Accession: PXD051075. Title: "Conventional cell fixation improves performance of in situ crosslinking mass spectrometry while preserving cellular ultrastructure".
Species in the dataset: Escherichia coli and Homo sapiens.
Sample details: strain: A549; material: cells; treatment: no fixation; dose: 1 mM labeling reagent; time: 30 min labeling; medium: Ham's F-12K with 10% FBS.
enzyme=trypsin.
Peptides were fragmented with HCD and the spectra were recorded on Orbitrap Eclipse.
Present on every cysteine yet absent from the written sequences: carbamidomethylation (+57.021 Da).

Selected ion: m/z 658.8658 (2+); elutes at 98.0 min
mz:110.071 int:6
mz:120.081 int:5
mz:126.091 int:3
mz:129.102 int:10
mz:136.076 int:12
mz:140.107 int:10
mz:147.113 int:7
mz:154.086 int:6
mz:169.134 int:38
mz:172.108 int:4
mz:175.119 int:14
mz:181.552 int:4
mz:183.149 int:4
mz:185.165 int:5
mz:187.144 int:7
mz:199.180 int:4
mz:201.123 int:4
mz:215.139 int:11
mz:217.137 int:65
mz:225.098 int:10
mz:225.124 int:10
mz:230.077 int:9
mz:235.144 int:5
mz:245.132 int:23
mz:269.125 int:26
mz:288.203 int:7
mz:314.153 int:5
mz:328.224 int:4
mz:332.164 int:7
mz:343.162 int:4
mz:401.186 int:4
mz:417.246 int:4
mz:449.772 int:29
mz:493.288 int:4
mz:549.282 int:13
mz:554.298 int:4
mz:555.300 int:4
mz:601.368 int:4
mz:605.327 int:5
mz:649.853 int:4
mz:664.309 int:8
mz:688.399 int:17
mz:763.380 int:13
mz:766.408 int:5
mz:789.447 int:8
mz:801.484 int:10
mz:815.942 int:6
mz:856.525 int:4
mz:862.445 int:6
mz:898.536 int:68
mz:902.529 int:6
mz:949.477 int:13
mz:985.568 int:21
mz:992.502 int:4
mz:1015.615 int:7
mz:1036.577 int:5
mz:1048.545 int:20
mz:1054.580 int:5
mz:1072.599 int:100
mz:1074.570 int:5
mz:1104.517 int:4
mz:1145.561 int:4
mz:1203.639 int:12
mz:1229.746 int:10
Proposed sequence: IMSSPLSK(prop)ELR
Posterior probability: 90%
Chemical formula: C57H101N15O18S | Calculated monoisotopic mass: 1315.7170 Da | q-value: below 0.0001 | Observed mass: 1315.717 Da
Labelled peaks: y9 = 1072.599, y7 = 898.536, a2 = 217.137, y7²⁺ = 449.772, b2 = 245.132, y8 = 985.568, y5 = 688.399, y1 = 175.119, y10 = 1203.639, y6 = 801.484, y2 = 288.203, b3 = 332.164, b3-H2O = 314.153, y9-H2O = 1054.580, y8²⁺ = 493.288, internal LS = 201.123, y4 = 601.368, b4-H2O = 401.186, y3 = 417.246